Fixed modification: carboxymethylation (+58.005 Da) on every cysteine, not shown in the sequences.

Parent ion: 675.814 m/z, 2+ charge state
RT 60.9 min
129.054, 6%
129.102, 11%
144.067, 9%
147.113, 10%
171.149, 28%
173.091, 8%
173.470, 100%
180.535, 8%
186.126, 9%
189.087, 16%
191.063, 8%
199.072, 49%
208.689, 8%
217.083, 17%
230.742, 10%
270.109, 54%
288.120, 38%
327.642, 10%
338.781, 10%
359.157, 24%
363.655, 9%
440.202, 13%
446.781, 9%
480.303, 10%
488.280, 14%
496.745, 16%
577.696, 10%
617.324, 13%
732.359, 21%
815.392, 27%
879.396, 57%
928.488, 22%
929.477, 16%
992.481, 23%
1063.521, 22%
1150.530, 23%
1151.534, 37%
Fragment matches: [(147.113, "y1"), (488.280, "y4"), (617.324, "y5"), (732.359, "y6"), (879.396, "y7"), (440.202, "y7^2"), (992.481, "y8"), (496.745, "y8^2"), (1063.521, "y9"), (217.083, "b2"), (288.120, "b3"), (359.157, "b4"), (129.102, "y1-H2O"), (815.392, "y7-CH4SO"), (199.072, "b2-H2O"), (270.109, "b3-H2O"), (189.087, "a2"), (173.091, "internal-TA")]
Likeliest peptide: DTAALM[+15.9949]DENNLK, probability 0.99
Molecular formula: C54H91N15O23S
Theoretical neutral mass: 1349.6133 Da
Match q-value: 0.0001
From protein: Nostrin (NOSTRIN, Q8IVI9)
Protein's organism: Homo sapiens
Precursor neutral mass: 1349.613 Da
Residues the ladder does not order: D1-T2, N9-L11

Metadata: The sample was prepared from Homo sapiens. Sample details: material: immortalized podocytes, streptavidin pulldown; treatment: BioID bait Rac1; genotype: nucleotide-free mutant. Protease used: trypsin. Which instrument? Orbitrap Fusion.